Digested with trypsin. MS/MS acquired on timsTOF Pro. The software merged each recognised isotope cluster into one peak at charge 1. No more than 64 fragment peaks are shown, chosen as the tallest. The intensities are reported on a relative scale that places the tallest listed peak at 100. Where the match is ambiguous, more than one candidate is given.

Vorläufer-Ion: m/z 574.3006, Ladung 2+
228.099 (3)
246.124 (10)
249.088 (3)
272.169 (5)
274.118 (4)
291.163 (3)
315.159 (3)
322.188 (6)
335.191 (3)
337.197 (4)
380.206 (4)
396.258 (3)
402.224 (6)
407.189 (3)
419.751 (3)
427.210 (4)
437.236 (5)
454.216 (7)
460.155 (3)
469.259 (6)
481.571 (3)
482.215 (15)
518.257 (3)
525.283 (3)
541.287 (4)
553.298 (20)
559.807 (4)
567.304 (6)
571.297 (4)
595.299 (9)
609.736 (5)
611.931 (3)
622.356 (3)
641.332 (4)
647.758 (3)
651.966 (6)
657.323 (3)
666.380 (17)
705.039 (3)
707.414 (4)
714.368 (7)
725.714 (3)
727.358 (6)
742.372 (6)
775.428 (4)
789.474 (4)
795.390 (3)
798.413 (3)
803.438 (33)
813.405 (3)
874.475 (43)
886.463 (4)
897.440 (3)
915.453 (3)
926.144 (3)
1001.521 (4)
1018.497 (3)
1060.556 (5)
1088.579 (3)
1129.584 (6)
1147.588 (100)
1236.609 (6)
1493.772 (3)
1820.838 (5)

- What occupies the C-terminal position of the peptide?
  Lysine (K)

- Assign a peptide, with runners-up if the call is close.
  #1 SWAHIFATSK (confidence 0.99)

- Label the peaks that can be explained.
  a2 = 246.12, b2 = 274.12, int(AHI) = 322.19, y3 = 335.19, y7++ = 402.22, a4 = 454.22, b4 = 482.22, y5 = 553.30, a5 = 567.30, b5 = 595.30, y6 = 666.38, a6 = 714.37, b6 = 742.37, b7-H2O = 795.39, y7 = 803.44, b7 = 813.41, y8 = 874.48, y9 = 1060.56, precursor = 1147.59

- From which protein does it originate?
  Protein MMS22-like (Mms22l, B1AUR6), residues 950 to 959.

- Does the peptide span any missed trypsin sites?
  No, none.